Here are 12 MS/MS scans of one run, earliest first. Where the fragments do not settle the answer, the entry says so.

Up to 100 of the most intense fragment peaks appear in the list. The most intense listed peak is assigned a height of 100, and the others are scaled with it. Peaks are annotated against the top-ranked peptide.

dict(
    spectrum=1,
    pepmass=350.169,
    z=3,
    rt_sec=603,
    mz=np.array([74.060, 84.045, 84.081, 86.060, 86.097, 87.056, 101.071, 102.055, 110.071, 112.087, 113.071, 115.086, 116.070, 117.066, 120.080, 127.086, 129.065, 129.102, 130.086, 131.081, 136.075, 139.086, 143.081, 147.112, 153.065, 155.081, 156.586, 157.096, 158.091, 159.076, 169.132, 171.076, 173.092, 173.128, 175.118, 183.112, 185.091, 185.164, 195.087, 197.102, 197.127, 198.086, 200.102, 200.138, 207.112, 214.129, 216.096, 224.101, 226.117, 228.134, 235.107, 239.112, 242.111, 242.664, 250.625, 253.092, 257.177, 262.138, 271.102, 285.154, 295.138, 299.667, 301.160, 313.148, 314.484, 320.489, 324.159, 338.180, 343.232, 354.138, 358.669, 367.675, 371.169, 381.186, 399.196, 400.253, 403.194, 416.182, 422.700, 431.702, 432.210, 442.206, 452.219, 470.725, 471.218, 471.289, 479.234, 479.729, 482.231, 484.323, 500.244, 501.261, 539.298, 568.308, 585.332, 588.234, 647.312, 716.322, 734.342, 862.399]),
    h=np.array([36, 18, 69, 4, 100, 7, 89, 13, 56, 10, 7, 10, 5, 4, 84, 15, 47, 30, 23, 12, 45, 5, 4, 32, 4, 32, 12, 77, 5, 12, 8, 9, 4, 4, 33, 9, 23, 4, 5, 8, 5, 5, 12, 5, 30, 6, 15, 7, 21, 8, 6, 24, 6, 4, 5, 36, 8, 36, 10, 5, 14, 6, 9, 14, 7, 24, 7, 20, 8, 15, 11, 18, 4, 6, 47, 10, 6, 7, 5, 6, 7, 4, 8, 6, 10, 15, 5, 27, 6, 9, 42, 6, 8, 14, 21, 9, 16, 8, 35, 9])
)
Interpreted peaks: 147.112 is y1+ +K, 74.060 is y1++, 262.138 is y2+ +D, 399.196 is y3+ +H, 200.102 is y3++, 500.244 is y4+ +T, 250.625 is y4++, 647.312 is y5+ +F, 324.159 is y5++, 734.342 is y6+ +S, 367.675 is y6++, 403.194 is y7++ +A, 862.399 is y8+ +G, 431.702 is y8++, 320.489 is y9+++ +P, 185.091 is b2+ +SP, 242.111 is b3+ +G, 313.148 is b4+ +A, 129.102 is y1-H2O+, 130.086 is y1-NH3+, 381.186 is y3-H2O+, 482.231 is y4-H2O+, 358.669 is y6-H2O++, 422.700 is y8-H2O++, 224.101 is b3-H2O+, 295.138 is b4-H2O+, 157.096 is a2+, 285.154 is a4+, 198.086 is int(GAS-H2O), 216.096 is int(GAS), 226.117 is int(PGA), 354.138 is int(THD), 84.081 is K-NH3 immonium, 110.071 is H immonium, 120.080 is F immonium
Shortlist:
1) SPGASFTHDK with an M+2 precursor - 0.99
Mods: none
Formula: C45H67N13O16
Theoretical neutral mass: 1045.4829 Da

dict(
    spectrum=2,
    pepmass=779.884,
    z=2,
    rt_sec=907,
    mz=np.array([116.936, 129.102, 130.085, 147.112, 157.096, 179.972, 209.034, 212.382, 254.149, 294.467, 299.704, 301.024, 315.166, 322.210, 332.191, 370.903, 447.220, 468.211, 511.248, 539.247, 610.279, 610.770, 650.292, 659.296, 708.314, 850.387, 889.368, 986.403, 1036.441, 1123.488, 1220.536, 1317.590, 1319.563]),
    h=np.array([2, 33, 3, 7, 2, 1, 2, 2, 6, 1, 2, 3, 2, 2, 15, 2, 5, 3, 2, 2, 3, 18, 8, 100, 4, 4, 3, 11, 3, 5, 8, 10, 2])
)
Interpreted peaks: 147.112 is y1+ +K, 332.191 is y3+ +GQ, 447.220 is y4+ +N(deam), 708.314 is y7+ +SSS, 850.387 is y9+ +AA, 1036.441 is y11+ +GE, 1123.488 is y12+ +S, 1220.536 is y13+ +P, 610.770 is y13++, 1317.590 is y14+ +P, 659.296 is y14++, 129.102 is y1-H2O+, 130.085 is y1-NH3+, 315.166 is y3-NH3+, 650.292 is y14-H2O++, 322.210 is b3-NH3+, 468.211 is int(PPSGE), 539.247 is int(PPSGEA)
Shortlist:
1) LKPPSGEAASSSN(deam)GQK - 0.99
Mods: deamidation on N13
Formula: C64H107N19O26
Theoretical neutral mass: 1557.7635 Da

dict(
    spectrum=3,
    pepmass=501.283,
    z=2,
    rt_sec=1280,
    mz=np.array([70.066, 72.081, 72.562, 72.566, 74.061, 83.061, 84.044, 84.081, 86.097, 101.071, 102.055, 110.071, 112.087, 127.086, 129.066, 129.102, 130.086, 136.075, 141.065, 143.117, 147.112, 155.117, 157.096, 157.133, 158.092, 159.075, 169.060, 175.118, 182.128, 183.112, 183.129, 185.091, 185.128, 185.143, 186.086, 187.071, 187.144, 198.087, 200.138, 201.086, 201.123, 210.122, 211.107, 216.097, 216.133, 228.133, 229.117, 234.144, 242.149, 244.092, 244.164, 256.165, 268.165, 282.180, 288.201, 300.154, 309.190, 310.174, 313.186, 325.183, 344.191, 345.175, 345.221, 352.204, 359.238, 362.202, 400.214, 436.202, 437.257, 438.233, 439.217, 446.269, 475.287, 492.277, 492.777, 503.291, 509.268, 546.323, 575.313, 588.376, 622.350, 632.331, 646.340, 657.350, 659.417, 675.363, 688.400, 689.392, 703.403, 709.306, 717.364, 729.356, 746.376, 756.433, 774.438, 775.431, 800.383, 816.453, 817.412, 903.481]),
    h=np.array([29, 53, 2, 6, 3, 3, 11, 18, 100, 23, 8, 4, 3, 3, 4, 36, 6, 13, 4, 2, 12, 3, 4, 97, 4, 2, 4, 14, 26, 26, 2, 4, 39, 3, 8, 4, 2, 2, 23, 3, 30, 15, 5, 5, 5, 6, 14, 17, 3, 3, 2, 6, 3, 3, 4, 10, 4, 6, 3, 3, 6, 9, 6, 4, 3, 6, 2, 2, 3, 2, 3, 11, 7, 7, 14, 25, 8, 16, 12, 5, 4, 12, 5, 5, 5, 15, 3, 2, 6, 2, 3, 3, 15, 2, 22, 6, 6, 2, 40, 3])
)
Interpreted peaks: 147.112 is y1+ +K, 234.144 is y2+ +S, 362.202 is y3+ +Q, 475.287 is y4+ +L, 546.323 is y5+ +A, 675.363 is y6+ +E, 774.438 is y7+ +V, 437.257 is y8++ +V, 228.133 is b2+ +QV, 129.102 is y1-H2O+, 130.086 is y1-NH3+, 216.133 is y2-H2O+, 344.191 is y3-H2O+, 345.175 is y3-NH3+, 657.350 is y6-H2O+, 756.433 is y7-H2O+, 210.122 is b2-H2O+, 211.107 is b2-NH3+, 309.190 is b3-H2O+, 310.174 is b3-NH3+, 438.233 is b4-H2O+, 439.217 is b4-NH3+, 509.268 is b5-H2O+, 622.350 is b6-H2O+, 101.071 is a1+, 200.138 is a2+, 492.277 is prec-H2O++, 492.777 is prec-NH3++, 300.154 is int(VEA), 313.186 is int(ALQ), 400.214 is int(ALQS), 72.081 is V immonium, 84.044 is E-H2O immonium, 84.081 is K-NH3 immonium, 86.097 is L/I immonium, 102.055 is E immonium
Shortlist:
1) QVVEALQSK - 0.99
Mods: none
Formula: C43H76N12O15
Theoretical neutral mass: 1000.5553 Da

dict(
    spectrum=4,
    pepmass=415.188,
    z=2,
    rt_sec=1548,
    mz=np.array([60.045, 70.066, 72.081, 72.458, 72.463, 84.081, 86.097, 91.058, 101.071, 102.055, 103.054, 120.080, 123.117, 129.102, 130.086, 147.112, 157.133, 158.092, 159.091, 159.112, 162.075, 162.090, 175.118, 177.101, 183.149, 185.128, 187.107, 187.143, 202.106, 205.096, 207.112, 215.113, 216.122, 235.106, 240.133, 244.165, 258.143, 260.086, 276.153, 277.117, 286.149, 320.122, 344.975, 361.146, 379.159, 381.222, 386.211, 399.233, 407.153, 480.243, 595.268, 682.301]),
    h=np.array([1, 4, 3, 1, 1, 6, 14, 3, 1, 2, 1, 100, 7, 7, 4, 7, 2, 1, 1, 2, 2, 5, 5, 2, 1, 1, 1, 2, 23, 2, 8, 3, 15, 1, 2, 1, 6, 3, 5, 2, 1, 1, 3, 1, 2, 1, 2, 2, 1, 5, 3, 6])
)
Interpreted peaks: 147.112 is y1+ +K, 276.153 is y2+ +E, 480.243 is y4+ +GF, 595.268 is y5+ +N(deam), 682.301 is y6+ +S, 235.106 is b2+ +FS, 407.153 is b4+ +N(deam)G, 129.102 is y1-H2O+, 130.086 is y1-NH3+, 258.143 is y2-H2O+, 207.112 is a2+, 379.159 is a4+, 177.101 is int(GF-CO), 205.096 is int(GF), 260.086 is int(SN(deam)G), 277.117 is int(FE), 320.122 is int(N(deam)GF), 60.045 is S immonium, 84.081 is K-NH3 immonium, 102.055 is E immonium, 120.080 is F immonium
Shortlist:
1) FSN(deam)GFEK - 0.99
Mods: deamidation on N3
Formula: C38H52N8O13
Theoretical neutral mass: 828.3654 Da

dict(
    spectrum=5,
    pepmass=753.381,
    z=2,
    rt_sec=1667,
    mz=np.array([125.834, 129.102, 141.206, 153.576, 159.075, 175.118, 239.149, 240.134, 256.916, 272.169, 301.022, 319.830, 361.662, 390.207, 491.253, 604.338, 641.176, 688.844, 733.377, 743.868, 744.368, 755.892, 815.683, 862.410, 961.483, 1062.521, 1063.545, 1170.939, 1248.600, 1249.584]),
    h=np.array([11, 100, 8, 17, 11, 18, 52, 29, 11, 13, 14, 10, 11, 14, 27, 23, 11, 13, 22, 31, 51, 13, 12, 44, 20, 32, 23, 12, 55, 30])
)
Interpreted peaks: 175.118 is y1+ +R, 390.207 is y4+ +GSA, 491.253 is y5+ +T, 604.338 is y6+ +I, 733.377 is y7+ +E, 862.410 is y8+ +E, 961.483 is y9+ +V, 1062.521 is y10+ +T, 1248.600 is y12+ +GE, 688.844 is y13++ +K, 239.149 is b2-H2O+, 240.134 is b2-NH3+, 743.868 is prec-H2O++, 744.368 is prec-NH3++, 159.075 is int(TG)
Shortlist:
1) QKGETVEEITGSAR with an M+1 precursor - 0.99
Mods: none
Formula: C61H105N19O25
Theoretical neutral mass: 1503.7529 Da

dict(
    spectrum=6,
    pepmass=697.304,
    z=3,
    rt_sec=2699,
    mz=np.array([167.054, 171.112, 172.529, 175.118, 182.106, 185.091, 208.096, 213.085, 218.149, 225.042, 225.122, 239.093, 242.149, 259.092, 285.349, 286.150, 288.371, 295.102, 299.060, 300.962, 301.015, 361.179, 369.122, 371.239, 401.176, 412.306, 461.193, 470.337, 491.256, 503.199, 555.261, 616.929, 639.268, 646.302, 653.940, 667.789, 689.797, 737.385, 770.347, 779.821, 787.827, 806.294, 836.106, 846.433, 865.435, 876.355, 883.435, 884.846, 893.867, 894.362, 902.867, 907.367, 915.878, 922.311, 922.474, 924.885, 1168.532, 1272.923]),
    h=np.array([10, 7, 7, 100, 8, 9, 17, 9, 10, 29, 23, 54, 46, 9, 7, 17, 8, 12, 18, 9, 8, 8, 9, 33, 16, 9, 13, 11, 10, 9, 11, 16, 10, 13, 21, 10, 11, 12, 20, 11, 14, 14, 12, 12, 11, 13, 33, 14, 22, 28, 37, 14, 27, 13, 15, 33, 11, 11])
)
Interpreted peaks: 175.118 is y1+ +R, 555.261 is y4+ +HNE, 770.347 is y6+ +SQ, 883.435 is y7+ +L, 689.797 is y12++, 876.355 is y15++ +DEE, 924.885 is y16++ +P, 242.149 is b2+ +IQ, 893.867 is b16++, 286.150 is y2-H2O+, 401.176 is y3-NH3+, 915.878 is y16-H2O++, 225.122 is b2-NH3+, 894.362 is b16++ iso1
Shortlist:
1) IQPDEEATGLDLSQHNER + a calcium ion in place of two protons (+37.947 Da) (site open) - 0.40

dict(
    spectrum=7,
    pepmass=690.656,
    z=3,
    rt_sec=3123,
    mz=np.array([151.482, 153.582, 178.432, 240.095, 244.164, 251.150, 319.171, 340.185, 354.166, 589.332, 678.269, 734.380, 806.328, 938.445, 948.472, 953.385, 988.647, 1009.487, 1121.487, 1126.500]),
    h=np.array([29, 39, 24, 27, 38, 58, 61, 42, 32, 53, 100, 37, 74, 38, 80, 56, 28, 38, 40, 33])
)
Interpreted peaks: 319.171 is y3+ +GSR, 678.269 is y6+ +EDD, 806.328 is y7+ +Q, 953.385 is y8+ +F, 1121.487 is y10+ +PA, 251.150 is b2+ +LH, 734.380 is b7+, 948.472 is b9+ +VD, 340.185 is int(PLE)
Shortlist:
1) LHPLESGVDPAFQEDDGSR with an M+1 precursor - 0.90
Mods: none
Formula: C88H133N25O33
Theoretical neutral mass: 2067.9498 Da

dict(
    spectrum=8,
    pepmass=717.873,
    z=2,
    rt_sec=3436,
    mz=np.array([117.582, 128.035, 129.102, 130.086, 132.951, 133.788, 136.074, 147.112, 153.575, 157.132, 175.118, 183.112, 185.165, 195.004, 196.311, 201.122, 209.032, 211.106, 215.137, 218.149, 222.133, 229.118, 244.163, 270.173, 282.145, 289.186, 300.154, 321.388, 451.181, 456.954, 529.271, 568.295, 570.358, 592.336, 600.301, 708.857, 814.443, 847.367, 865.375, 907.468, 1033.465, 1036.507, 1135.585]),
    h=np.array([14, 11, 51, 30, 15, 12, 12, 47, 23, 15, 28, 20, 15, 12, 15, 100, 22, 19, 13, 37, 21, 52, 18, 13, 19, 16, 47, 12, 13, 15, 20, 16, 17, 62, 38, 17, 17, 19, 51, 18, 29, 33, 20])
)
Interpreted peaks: 147.112 is y1+ +K, 218.149 is y2+ +A, 289.186 is y3+ +A, 570.358 is y6+ +PAL, 907.468 is y9+ +SID(na), 1036.507 is y10+ +E, 1135.585 is y11+ +V, 568.295 is y11++, 229.118 is b2+ +EV, 300.154 is b3+ +A, 865.375 is b8+, 1033.465 is b10+ +PA, 129.102 is y1-H2O+, 130.086 is y1-NH3+, 211.106 is b2-H2O+, 282.145 is b3-H2O+, 847.367 is b8-H2O+, 201.122 is a2+, 708.857 is prec-H2O++
Shortlist:
1) EVAVESIDPALAAK, carrying a sodium ion in place of a proton (+21.982 Da) at an undetermined site - 0.90

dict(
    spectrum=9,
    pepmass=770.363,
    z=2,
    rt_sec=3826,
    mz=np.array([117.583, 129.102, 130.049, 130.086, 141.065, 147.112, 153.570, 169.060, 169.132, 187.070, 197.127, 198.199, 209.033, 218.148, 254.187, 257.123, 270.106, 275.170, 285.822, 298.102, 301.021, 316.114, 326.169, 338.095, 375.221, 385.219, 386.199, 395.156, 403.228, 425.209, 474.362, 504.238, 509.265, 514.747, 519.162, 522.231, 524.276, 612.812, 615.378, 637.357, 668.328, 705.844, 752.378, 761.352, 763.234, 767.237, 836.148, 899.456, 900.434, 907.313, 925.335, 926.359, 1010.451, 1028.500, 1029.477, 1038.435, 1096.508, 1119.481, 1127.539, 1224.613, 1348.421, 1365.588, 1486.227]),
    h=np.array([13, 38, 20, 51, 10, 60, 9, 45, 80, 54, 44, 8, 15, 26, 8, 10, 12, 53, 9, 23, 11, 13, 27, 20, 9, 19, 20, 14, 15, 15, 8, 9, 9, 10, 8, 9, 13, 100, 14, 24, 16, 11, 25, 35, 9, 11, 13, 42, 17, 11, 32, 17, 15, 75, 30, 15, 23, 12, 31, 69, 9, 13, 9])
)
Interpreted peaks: 147.112 is y1+ +K, 218.148 is y2+ +A, 275.170 is y3+ +G, 403.228 is y4+ +Q, 615.378 is y6+ +IV, 899.456 is y8+ +FD(na), 1028.500 is y9+ +E, 514.747 is y9++, 1224.613 is y11+ +PV, 612.812 is y11++, 705.844 is y13++ +GE, 187.070 is b2+ +EG, 316.114 is b3+ +E, 1038.435 is b9+, 129.102 is y1-H2O+, 130.086 is y1-NH3+, 385.219 is y4-H2O+, 386.199 is y4-NH3+, 668.328 is y12-H2O++, 169.060 is b2-H2O+, 298.102 is b3-H2O+, 395.156 is b4-H2O+, 1119.481 is b10-H2O+, 761.352 is prec-H2O++, 169.132 is int(PV-CO), 197.127 is int(PV), 257.123 is int(QGA), 326.169 is int(EPV)
Shortlist:
1) EGEPVEFDIVQGAK + a sodium ion in place of a proton (+21.982 Da) (site open) - 0.90

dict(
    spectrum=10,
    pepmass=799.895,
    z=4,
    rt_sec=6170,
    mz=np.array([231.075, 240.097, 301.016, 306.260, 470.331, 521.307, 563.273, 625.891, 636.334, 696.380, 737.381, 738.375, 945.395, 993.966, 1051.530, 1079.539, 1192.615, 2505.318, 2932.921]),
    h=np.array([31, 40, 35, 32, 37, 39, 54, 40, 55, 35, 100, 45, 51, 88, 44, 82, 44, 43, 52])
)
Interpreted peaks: 521.307 is y4+, 636.334 is y5+ +D, 737.381 is y6+ +T, 1079.539 is y10+, 1192.615 is y11+ +I, 240.097 is b2-H2O+, 993.966 is b17-NH3++
Shortlist:
1) QEWTGVFDKLSFEHALDIGGDLTDNFIK with an M+1 precursor - 0.60

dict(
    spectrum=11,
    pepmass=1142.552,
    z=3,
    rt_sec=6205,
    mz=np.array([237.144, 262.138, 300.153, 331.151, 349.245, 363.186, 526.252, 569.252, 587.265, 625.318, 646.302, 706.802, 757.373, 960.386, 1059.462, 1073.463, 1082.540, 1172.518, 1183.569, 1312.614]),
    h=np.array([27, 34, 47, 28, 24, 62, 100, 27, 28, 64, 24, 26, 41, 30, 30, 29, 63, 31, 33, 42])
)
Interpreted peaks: 262.138 is y2+ +DK, 363.186 is y3+ +T, 526.252 is y4+ +Y, 625.318 is y5+ +V, 1082.540 is y10+, 1183.569 is y11+ +T, 1312.614 is y12+ +E, 300.153 is b3+ +AVE, 587.265 is b6+ +ADT, 757.373 is b8+ +GL, 569.252 is b6-H2O+
Shortlist:
1) AVEADTGLIGGDVSHEFMVLAETGEATVVYTDK with an M+1 precursor - 0.90
Mods: none
Formula: C149H234N36O54S
Theoretical neutral mass: 3423.6392 Da

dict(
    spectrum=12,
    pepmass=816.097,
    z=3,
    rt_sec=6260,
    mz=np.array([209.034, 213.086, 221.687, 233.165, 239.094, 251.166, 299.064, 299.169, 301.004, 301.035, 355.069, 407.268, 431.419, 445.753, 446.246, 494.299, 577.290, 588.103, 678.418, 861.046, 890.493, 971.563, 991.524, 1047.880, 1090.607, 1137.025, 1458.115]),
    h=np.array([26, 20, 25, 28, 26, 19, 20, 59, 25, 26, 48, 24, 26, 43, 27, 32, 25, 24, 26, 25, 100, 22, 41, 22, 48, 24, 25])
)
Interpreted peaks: 407.268 is y3+ +FIK, 494.299 is y4+ +S, 678.418 is y6+ +LA, 890.493 is y8+ +PD, 445.753 is y8++, 1090.607 is y10+ +VT, 299.169 is b3+ +IGQ, 991.524 is b9-H2O+, 213.086 is int(PD)
Shortlist:
1) IGQLFM(ox)VGFDGTAVTPDLASFIK with an M+3 precursor - 0.90
Mods: oxidation on M6
Formula: C113H175N25O33S
Theoretical neutral mass: 2442.2505 Da

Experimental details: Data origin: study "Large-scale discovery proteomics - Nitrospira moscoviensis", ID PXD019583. Source organism: Nitrospira moscoviensis. The peptides come from proteins digested with trypsin. Tandem mass spectra were obtained on Q Exactive.